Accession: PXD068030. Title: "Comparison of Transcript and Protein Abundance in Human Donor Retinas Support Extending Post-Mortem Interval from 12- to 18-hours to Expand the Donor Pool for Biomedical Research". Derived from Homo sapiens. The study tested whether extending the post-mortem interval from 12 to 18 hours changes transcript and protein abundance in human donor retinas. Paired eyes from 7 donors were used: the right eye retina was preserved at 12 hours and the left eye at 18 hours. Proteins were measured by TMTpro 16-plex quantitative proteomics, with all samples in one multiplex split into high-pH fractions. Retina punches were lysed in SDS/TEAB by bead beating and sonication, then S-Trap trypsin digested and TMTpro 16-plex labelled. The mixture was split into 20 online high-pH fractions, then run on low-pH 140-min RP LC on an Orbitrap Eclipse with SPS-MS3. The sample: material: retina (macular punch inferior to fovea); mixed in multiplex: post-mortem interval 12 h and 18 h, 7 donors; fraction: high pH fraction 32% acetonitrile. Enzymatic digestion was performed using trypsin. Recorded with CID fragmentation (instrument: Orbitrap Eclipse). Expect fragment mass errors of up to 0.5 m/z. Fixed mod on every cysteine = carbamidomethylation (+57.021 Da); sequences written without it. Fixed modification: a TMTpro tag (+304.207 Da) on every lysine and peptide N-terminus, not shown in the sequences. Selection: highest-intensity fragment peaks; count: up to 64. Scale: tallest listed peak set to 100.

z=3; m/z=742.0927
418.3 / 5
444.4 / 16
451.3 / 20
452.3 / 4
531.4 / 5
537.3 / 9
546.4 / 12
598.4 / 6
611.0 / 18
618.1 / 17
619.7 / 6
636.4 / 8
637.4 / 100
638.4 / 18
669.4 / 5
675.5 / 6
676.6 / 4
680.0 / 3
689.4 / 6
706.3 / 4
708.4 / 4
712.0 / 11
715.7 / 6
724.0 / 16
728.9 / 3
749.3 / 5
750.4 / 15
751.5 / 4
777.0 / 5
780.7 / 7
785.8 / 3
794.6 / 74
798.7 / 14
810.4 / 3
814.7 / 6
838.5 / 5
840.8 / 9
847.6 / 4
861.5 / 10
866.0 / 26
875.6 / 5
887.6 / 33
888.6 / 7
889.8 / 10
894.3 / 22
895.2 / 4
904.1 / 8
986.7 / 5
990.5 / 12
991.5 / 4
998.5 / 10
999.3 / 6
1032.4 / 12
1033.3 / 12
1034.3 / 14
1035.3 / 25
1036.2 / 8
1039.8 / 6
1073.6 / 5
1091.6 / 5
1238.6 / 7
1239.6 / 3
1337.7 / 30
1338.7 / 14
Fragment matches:
451.3 → y1
637.4 → y2
750.4 → y3
444.4 → y4++
986.7 → y5
618.1 → y7++
675.5 → y8++
904.1 → y13++
418.3 → b1
531.4 → b2
689.4 → b4
875.6 → b6
990.5 → b7
1091.6 → b8
546.4 → b8++
1238.6 → b9
1337.7 → b10
669.4 → b10++
794.6 → b12++
1073.6 → b8-H2O
537.3 → b8-H2O++
611.0 → b9-H2O++
728.9 → b11-H2O++
887.6 → y4 or b13++
452.3 → y1 iso1
638.4 → y2 iso1
751.5 → y3 iso1
991.5 → b7 iso1
1239.6 → b9 iso1
1338.7 → b10 iso1
Candidates:
- LLSAGEDTFVHIWK (99%)
Formula: C92[13C]14H164N20[15N]4O27; Calculated mass: 2223.2549 Da; Intensity explained: 61%; Bonds covered: 11 of 13; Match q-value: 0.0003; Protein: WD repeat-containing protein 54 (WDR54, Q9H977); Location: 267-280; Organism: Homo sapiens; Measured neutral mass: 2223.256 Da; Order not shown by the fragments: S3-A4, G5-E6